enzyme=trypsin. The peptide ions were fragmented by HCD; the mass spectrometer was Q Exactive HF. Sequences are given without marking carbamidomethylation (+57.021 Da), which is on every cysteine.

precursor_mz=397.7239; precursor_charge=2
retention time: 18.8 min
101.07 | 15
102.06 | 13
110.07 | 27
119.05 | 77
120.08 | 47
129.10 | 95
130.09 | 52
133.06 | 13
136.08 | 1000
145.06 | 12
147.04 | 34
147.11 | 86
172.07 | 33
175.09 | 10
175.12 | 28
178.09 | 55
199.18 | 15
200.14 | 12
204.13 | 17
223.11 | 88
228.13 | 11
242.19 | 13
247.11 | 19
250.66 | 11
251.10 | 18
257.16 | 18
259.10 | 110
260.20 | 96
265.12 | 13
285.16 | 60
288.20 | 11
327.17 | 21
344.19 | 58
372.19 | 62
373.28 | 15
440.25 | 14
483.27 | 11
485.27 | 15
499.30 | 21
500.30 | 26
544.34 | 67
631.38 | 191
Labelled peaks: 129.10 -> y1-H2O, 130.09 -> y1-NH3, 136.08 -> immonium Y, 145.06 -> internal SG, 147.11 -> y1, 172.07 -> internal GN, 200.14 -> internal NI-CO, 223.11 -> a2, 228.13 -> internal NI, 242.19 -> y2-H2O, 251.10 -> b2, 259.10 -> internal SGN, 260.20 -> y2, 285.16 -> internal GNI, 372.19 -> internal SGNI, 373.28 -> y3, 544.34 -> y5, 631.38 -> y6
Matches:
* YSGNILK (prob. 98%)
PTMs: none; Elemental formula: C36H59N9O11; Precursor error: -0.2 ppm; Intensity explained: 77%; Backbone bonds with an ion: 5 of 6; Measured neutral mass: 793.433 Da; Peptide ends: one end was not made by the enzyme